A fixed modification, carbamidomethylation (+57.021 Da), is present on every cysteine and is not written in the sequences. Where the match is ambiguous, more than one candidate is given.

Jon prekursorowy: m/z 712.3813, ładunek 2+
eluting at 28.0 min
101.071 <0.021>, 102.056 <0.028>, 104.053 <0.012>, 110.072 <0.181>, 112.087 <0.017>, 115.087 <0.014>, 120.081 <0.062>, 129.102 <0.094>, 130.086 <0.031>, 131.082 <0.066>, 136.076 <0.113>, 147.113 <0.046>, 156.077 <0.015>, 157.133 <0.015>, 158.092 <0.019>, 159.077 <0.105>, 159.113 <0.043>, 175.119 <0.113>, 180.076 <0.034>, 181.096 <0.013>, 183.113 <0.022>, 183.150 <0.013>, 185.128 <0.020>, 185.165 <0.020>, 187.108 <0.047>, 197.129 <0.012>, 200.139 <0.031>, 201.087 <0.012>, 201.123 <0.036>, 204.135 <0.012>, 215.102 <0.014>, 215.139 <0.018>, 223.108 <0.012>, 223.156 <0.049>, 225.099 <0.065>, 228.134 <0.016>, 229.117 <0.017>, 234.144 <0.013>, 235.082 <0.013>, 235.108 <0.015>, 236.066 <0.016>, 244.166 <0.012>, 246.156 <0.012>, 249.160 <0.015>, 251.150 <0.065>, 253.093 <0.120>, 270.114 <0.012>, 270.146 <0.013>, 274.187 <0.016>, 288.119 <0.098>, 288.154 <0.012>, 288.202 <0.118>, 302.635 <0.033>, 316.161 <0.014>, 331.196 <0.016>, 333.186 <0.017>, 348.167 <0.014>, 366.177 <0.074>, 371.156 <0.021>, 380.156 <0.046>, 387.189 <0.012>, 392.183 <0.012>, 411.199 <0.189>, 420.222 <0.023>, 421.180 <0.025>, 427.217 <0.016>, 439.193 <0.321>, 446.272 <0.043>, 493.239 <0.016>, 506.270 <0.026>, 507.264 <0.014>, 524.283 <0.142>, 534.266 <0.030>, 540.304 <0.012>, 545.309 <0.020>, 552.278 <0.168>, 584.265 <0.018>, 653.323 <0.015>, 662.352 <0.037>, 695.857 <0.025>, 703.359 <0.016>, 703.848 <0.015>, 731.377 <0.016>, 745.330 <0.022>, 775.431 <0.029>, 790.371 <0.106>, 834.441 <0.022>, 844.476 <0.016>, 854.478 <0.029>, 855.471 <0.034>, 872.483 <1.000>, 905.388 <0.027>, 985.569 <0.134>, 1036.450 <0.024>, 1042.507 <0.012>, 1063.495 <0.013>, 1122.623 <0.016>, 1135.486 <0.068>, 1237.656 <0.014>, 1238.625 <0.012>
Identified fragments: immonium E = 102.056, immonium H = 110.072, immonium R-17 = 112.087, internal-SA-28 = 131.082, y1-17 = 158.092, internal-SA = 159.077, a2 = 159.113, y1 = 175.119, internal-IS-18 = 183.113, b2 = 187.108, internal-IS = 201.123, internal-VD = 215.102, internal-HL-28 = 223.156, internal-DH-28 = 225.099, y2 = 246.156, internal-HL = 251.150, internal-DH = 253.093, y3-17 = 316.161, y3 = 333.186, internal-DHL = 366.177, a4 = 411.199, b4-18 = 421.180, internal-PISE = 427.217, b4 = 439.193, y4 = 446.272, a5 = 524.283, b5-18 = 534.266, internal-PISEI = 540.304, b5 = 552.278, y6 = 662.352, y7 = 775.431, y8-18 = 854.478, y8 = 872.483, y9 = 985.569, y10 = 1122.623, y11 = 1237.656
Suggested sequence: SVDHLPISEISAR, 99%
Modifications: none
Theoretical neutral mass: 1422.7467 Da
Mass error: +1.0 ppm
Explained intensity: 66%
Backbone bonds with an ion: 10 of 12
Protein's organism: Echinococcus multilocularis
Precursor neutral mass: 1422.748 Da

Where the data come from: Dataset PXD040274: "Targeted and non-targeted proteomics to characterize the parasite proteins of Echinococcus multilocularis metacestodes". Species: Echinococcus multilocularis. Sample details: material: metacestode vesicle tissue; method: nanoLC C18, Q Exactive, data-dependent label-free. Enzyme used for proteolysis: trypsin. The technique used to fragment the peptides was HCD.